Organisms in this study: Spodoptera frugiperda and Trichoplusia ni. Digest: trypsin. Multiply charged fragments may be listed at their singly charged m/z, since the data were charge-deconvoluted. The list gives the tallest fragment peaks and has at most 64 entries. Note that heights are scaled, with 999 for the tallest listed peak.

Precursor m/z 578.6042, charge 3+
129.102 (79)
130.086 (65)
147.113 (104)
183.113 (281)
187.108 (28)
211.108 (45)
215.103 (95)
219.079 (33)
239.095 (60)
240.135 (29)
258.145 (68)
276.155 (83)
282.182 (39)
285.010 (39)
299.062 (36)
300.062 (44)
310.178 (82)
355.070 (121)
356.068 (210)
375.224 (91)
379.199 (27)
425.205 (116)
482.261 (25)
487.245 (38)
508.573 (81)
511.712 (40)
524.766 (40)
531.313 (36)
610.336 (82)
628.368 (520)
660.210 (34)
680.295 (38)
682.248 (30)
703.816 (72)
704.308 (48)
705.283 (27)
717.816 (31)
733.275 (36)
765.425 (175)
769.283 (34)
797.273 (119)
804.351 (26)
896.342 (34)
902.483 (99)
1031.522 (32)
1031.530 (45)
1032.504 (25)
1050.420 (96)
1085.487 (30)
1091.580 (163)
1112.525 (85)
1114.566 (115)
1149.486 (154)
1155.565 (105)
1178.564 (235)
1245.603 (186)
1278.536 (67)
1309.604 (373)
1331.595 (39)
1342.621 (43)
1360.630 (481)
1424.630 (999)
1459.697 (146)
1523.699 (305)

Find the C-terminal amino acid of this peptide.
Lysine, K.

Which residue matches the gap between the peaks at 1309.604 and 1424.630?
Here the gap is 115.026, a match for aspartate (D) with its residue mass of 115.027.

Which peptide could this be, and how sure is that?
1. (-17.03)-QVVDMM(+15.99)EHHPGVVEK (prob. 0.90)
2. (-17.03)-QVVDM(+15.99)MEHHPGVVEK (prob. 0.05)

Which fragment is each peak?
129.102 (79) y1-H2O
130.086 (65) y1-NH3
147.113 (104) y1
183.113 (281) a2
187.108 (28) VD-CO internal
211.108 (45) b2
215.103 (95) VD internal
219.079 (33) ?
239.095 (60) ?
240.135 (29) ?
258.145 (68) y2-H2O
276.155 (83) y2
282.182 (39) a3
285.010 (39) ?
299.062 (36) ?
300.062 (44) ?
310.178 (82) b3
355.070 (121) ?
356.068 (210) ?
375.224 (91) y3
379.199 (27) ?
425.205 (116) b4
482.261 (25) PGVVE internal
487.245 (38) ?
508.573 (81) y13+++
511.712 (40) ?
524.766 (40) ?
531.313 (36) y5
610.336 (82) ?
628.368 (520) y6
660.210 (34) ?
680.295 (38) b12++
682.248 (30) ?
703.816 (72) y12-H2O++
704.308 (48) y12-NH3++
705.283 (27) ?
717.816 (31) ?
733.275 (36) ?
765.425 (175) y7
769.283 (34) ?
797.273 (119) ?
804.351 (26) ?
896.342 (34) ?
902.483 (99) y8
1031.522 (32) ?
1031.530 (45) y9
1032.504 (25) ?
1050.420 (96) ?
1085.487 (30) ?
1091.580 (163) ?
1112.525 (85) ?
1114.566 (115) y10-CH4SO
1149.486 (154) ?
1155.565 (105) ?
1178.564 (235) y10
1245.603 (186) y11-CH4SO
1278.536 (67) ?
1309.604 (373) y11
1331.595 (39) ?
1342.621 (43) ?
1360.630 (481) y12-CH4SO
1424.630 (999) y12
1459.697 (146) y13-CH4SO
1523.699 (305) y13